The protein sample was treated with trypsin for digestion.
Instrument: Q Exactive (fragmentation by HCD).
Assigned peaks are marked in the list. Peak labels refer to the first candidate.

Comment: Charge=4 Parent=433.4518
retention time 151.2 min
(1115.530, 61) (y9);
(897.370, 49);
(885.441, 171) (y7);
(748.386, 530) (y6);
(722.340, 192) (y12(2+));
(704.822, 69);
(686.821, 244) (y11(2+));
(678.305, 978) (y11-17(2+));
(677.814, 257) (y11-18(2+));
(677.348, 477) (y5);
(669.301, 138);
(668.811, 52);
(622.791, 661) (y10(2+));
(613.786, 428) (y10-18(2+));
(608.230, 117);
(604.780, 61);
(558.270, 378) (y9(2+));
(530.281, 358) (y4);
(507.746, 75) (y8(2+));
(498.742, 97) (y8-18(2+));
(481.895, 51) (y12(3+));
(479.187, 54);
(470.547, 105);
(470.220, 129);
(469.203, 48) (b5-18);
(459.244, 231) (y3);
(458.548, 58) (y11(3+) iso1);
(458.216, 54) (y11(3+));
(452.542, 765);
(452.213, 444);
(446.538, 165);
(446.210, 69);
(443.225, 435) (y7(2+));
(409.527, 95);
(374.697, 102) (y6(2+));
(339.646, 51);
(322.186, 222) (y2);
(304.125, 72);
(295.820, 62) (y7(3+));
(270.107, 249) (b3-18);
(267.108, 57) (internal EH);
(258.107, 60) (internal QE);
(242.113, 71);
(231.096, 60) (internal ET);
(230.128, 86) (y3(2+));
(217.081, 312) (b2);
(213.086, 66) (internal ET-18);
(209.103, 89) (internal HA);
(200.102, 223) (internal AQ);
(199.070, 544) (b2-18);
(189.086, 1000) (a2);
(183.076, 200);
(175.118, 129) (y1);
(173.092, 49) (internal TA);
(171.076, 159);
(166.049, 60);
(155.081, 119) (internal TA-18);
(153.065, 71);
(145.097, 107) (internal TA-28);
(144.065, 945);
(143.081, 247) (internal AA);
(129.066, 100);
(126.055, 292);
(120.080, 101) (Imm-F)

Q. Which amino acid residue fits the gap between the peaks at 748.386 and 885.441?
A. A difference of 137.055 is observed; it matches histidine (H), residue mass 137.059.

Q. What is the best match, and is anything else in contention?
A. DTAAQETEHAFAHFR (almost certain)

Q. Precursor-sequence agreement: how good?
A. With a calculated m/z of 433.4525, the error comes to -1.6 ppm.